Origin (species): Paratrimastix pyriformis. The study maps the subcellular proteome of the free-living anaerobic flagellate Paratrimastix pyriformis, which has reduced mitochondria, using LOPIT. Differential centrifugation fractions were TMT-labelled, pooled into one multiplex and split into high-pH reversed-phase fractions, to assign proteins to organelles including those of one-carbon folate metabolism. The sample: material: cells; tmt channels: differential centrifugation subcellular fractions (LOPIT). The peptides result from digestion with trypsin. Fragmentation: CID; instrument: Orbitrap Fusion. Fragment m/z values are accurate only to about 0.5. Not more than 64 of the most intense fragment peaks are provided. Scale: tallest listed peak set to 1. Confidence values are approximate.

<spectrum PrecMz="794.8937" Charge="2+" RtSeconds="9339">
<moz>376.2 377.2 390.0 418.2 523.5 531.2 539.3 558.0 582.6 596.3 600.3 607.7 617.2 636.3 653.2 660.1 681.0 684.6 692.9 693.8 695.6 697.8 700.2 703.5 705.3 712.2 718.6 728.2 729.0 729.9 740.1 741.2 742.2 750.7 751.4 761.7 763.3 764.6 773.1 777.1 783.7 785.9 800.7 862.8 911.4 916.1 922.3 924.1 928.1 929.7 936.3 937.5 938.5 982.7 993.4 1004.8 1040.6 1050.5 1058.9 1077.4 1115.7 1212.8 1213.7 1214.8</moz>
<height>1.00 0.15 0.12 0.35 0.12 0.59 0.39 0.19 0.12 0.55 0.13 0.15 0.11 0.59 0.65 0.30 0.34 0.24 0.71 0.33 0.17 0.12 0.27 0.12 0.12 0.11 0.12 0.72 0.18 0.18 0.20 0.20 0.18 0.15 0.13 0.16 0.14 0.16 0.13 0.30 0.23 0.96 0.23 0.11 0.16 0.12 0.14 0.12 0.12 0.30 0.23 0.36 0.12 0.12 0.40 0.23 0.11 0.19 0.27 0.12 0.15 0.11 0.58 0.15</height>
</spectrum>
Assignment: (ac)-M(ox)DLLEEFGGYK(tmt)
Probability: 0.99
Close rivals: n/a
PTMs: acetylation on the N-terminus, oxidation on M1 and a TMT 6/10/11-plex tag on K11 | Chemical formula: C69[13C]4H110N13[15N]O23S | Monoisotopic mass: 1587.7694 Da | Mass error: +2.2 ppm | Matched intensity: 42% | Cleavages seen: 7 of 10 | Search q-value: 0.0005 | Source protein: CNH domain-containing protein (PAPYR_4452, A0ABQ8UPQ9) | Precursor neutral mass: 1587.773 Da | Order not shown by the fragments: M1-L3, E6-F7
Annotation:
376.2: y(1)
377.2: y(1) iso1
418.2: b(3)
531.2: b(4)
539.3: y(2)
596.3: y(3)
653.2: y(4)
660.1: b(5)
785.9: p-18^2+
911.4: y(6)-18
929.7: y(6)
936.3: b(7)
993.4: b(8)
1050.5: b(9)
1213.7: b(10)
1214.8: b(10) iso1